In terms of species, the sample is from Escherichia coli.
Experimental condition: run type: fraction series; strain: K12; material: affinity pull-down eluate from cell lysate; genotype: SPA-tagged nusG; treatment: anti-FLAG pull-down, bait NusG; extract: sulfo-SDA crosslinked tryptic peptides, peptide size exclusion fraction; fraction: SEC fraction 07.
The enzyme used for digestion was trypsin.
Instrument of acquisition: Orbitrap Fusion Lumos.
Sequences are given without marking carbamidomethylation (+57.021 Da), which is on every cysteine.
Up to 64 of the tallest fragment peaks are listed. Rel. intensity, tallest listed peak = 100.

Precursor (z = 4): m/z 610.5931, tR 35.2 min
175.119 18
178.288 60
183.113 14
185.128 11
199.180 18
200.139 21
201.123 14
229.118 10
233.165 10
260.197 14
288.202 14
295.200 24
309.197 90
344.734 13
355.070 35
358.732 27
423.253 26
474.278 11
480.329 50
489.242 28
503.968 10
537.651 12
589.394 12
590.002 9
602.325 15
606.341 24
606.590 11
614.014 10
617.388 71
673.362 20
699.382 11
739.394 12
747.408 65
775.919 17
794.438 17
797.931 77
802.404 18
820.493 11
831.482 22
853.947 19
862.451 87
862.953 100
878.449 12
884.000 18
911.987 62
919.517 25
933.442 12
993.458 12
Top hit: RPLLHVETPPREVLEALANER
Confidence: 99%
Other possibilities: none found
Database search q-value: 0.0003
From protein: Shikimate kinase 1 (aroK, P0A6D9)
Residues: 120-140
Organism: Escherichia coli
Order not shown by the fragments: R1-L4, P9-L14, A18-E20
Fragment matches: 862.95 -> y15++ M+1; 309.20 -> b5++; 862.45 -> y15++; 797.93 -> y14++; 617.39 -> b5; 747.41 -> y13++; 911.99 -> y16++; 480.33 -> b4; 489.24 -> y4; 358.73 -> b6++; 423.25 -> b7++; 919.52 -> b16++; 606.34 -> precursor-NH3++++; 673.36 -> y6; 802.40 -> y7; 884.00 -> b15++; 175.12 -> y1; 602.33 -> y5; 201.12 -> VE-CO internal; 589.39 -> a5; 606.59 -> precursor-NH3++++ M+1; 185.13 -> AL internal; 229.12 -> VE internal